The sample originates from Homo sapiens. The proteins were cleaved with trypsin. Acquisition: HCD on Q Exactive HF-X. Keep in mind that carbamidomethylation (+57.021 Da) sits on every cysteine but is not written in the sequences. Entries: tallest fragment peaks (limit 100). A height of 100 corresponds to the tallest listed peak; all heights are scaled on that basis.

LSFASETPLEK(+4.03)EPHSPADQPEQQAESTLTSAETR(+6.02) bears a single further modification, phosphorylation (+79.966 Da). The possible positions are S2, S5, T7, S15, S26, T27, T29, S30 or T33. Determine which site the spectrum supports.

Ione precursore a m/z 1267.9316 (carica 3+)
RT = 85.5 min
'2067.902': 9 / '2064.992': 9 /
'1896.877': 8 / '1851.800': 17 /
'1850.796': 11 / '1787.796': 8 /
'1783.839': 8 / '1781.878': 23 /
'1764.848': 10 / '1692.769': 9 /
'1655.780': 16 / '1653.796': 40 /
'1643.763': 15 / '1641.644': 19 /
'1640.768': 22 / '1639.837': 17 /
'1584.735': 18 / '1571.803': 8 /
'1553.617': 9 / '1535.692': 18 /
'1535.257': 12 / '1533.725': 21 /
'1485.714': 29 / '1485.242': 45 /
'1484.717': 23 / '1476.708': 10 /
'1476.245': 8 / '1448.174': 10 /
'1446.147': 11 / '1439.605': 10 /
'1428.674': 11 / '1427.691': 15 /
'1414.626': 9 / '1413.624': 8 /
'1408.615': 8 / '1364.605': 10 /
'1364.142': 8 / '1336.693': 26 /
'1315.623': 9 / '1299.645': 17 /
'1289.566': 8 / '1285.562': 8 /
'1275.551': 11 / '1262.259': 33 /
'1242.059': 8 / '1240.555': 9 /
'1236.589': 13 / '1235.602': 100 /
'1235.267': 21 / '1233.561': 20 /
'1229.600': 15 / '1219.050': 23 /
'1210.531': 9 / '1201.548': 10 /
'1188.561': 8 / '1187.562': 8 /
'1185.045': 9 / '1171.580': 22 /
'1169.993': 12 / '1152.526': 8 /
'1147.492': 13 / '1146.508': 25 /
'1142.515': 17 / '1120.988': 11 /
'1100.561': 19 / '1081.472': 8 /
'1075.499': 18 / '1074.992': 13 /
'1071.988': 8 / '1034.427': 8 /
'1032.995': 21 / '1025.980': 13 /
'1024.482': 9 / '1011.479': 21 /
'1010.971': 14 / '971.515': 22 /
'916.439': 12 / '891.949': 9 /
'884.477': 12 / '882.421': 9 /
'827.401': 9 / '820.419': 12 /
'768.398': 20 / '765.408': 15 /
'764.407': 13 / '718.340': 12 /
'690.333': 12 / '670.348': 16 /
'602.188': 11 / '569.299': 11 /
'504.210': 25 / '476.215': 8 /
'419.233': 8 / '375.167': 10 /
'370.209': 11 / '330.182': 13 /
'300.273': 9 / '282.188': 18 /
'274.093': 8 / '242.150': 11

Modification at S15 explains y22^2+ at 1233.561, b12 at 1336.693 and y27^2+ at 1533.725; modification at T7 does not. There is a fit between y22^2+ at 1233.561, b12 at 1336.693 and y27^2+ at 1533.725 and S15, and none between y22^2+ at 1233.561, b12 at 1336.693 and y27^2+ at 1533.725 and S5. The modification must be on S15, not on S26, to fit y11 at 1171.580, y15 at 1653.796 and y16 at 1781.878. With the modification at S15, the peptide reads LSFASETPLEK(+4.03)EPHS(+79.97)PADQPEQQAESTLTSAETR(+6.02).

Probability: 0.99
Labelled peaks: 282.188 y2, 330.182 b3-18, 419.233 b4, 569.299 y5, 670.348 y6, 718.340 b7-18, 765.408 y7-18, 820.419 b15-98^2+, 827.401 y15^2+, 882.421 y16-18^2+, 884.477 y8, 971.515 y9, 1010.971 b18^2+, 1011.479 b18^2+ isotope, 1024.482 y19-17^2+, 1032.995 y19^2+, 1074.992 b19^2+, 1075.499 b19^2+ isotope, 1100.561 y10, 1171.580 y11, 1185.045 y21^2+, 1233.561 y22^2+, 1235.267 precursor-98^3+, 1262.259 precursor-17^3+, 1289.566 y23-17^2+, 1299.645 y12, 1336.693 b12, 1364.142 y24^2+, 1427.691 y13, 1428.674 y25^2+, 1476.708 y26-17^2+, 1484.717 y27-98^2+, 1533.725 y27^2+, 1535.257 y28-98^2+, 1639.837 b15-98, 1653.796 y15, 1764.848 y16-17, 1781.878 y16, 1896.877 y17, 2064.992 y19